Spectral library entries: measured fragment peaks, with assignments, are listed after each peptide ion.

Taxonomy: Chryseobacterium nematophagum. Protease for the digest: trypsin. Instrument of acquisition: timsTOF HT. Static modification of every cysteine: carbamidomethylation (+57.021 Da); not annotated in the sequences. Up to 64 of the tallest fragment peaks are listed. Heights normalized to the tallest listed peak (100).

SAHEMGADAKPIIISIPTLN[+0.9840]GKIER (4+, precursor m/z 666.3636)
296.137;4 = b3
314.209;5 = int IIS
324.226;12 = int PII
425.173;9 = b4
425.188;5
427.216;4 = int PTLN[+0.9840]
437.310;6 = int PIII
506.335;6
524.349;7
525.751;4
556.220;11 = b5
590.796;5
602.365;25 = y5
613.239;6 = b6
614.843;4 = y11(2+)
619.424;5
639.301;4
641.234;7
647.317;7
647.337;6
661.330;6 = b13(2+)
661.835;17
683.358;5
684.271;9 = b7
699.384;4 = y6-H2O
704.386;4
705.344;4
717.390;47 = y6
718.378;10
761.387;9 = b15(2+)
799.303;22 = b8
808.926;5 = b16-H2O(2+)
830.470;20 = y7
830.485;6
842.342;4 = a9
870.339;22 = b9
887.359;5
931.512;12
931.528;9 = y8
941.516;4
980.418;4 = b10-H2O
998.433;17 = b10
998.446;8
1010.565;19 = y9-H2O
1028.548;8
1028.578;100 = y9
1141.655;4 = y10
1208.572;17 = b12
1331.650;5
1341.776;12 = y12
1390.680;6
1408.690;9
1433.740;15
1454.866;5 = y13
1492.784;4
1503.771;19 = b15-H2O
1521.770;20 = b15
1606.871;5
1664.996;29 = y15
1665.021;4
1864.131;5 = y17
2221.053;4
2662.427;22 = parent
2664.479;7
Conf.: 95%

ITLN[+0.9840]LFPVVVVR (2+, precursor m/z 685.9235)
270.160;10
283.203;15
334.730;20 = y6(2+)
352.161;15
376.189;8 = int N[+0.9840]LF
377.186;11
415.259;9 = a4
423.296;8
443.252;56 = b4
443.264;10 = int FPVV
445.269;17
459.221;16
459.236;8
461.312;16
472.324;12 = y4
476.186;9
494.223;14
494.326;17
510.751;8
512.320;15
545.290;10
550.270;10
550.757;17
554.323;24
556.346;11
572.303;9
573.309;13
583.340;9
590.328;30
600.380;10
616.411;13
668.446;100 = y6
668.460;24
676.916;15 = parent-H2O(2+)
677.335;9
677.369;11
677.422;29
703.404;26 = b6
704.391;9
714.315;10
743.415;11
758.905;9
815.501;26
815.517;86 = y7
829.499;9
869.377;11
870.423;19
879.534;9
882.471;18
912.525;12
928.603;26 = y8
929.597;44
983.569;9
996.514;12
1027.601;8
1043.614;35
1043.628;12 = y9
1043.651;10
1095.576;13
1156.706;9 = y10
1156.742;11
1157.706;19
1158.737;9
1193.676;11
Conf.: 99%

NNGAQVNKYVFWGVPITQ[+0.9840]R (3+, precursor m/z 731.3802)
357.152;5 = b4
405.207;3 = y3
462.250;3
472.243;4
478.215;3
478.224;3
479.266;3 = y8(2+)
481.244;2
496.246;2
505.278;3 = int VNKY
518.298;4 = y4
528.260;2
530.777;6
556.787;3
584.272;4
584.283;5 = b6
585.275;4
598.323;3 = y5-NH3
604.818;3
614.358;3
615.346;100 = y5
618.310;2 = b11(2+)
637.333;4
653.306;3
690.827;3
697.362;3
698.319;3 = b7
698.355;3
706.360;3
714.415;15 = y6
720.310;3
724.856;5
771.436;75 = y7
771.460;2
775.394;3
822.374;2
954.004;2 = y16(2+)
957.494;3
957.519;27 = y8
974.508;4
983.522;4
989.483;8 = b9
1071.520;3 = b10-NH3
1088.518;2
1088.549;22 = b10
1104.585;26 = y9
1104.617;4
1202.647;5
1229.602;5
1235.621;10 = b11
1235.644;5
1388.636;5
1421.685;12 = b12
1421.714;6
1459.723;5
1460.704;6 = b13-H2O
1478.724;25 = b13
1559.755;5 = b14-H2O
1578.794;3
1608.849;6 = y13
1707.913;6 = y14
1835.981;7 = y15
1964.040;21 = y17
2088.079;6
Conf.: 95%